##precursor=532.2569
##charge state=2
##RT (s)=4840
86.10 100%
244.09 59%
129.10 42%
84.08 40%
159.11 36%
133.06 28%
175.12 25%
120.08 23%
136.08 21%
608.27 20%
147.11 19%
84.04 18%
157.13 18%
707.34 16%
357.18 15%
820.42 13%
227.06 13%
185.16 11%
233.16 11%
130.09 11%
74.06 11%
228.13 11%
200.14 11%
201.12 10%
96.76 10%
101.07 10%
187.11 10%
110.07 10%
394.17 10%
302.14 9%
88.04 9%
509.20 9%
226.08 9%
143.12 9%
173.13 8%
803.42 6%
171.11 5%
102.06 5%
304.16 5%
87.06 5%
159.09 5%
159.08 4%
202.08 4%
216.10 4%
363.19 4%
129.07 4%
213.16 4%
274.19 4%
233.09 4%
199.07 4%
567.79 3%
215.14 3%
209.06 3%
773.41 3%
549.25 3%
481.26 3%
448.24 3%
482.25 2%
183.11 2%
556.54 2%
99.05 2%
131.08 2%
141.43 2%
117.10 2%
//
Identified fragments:
imm L/I 86.10
b2 244.09
y1-H2O 129.10
imm K-NH3 84.08
y5 608.27
y1 147.11
imm Q-NH3 84.04
y6 707.34
b3 357.18
y7 820.42
b2-NH3 227.06
y1-NH3 130.09
imm Q 101.07
y3 394.17
a1 88.04
y4 509.20
b2-H2O 226.08
a2 216.10
Leading candidate: DQLVVDC(cam)SK, 0.99
Elemental formula: C43H74N12O17S | Error: -2.2 ppm | Matched intensity: 53% | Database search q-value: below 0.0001 | Measured neutral mass: 1062.499 Da | Residues the ladder does not order: D1-Q2, C7-S8

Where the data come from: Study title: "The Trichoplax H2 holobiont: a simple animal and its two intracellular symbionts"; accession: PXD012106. Sample source (organism): Trichoplax sp. H2. Sample conditions: material: whole animals. The enzyme used for digestion was trypsin. Peptides were fragmented with HCD and the spectra were recorded on Q Exactive.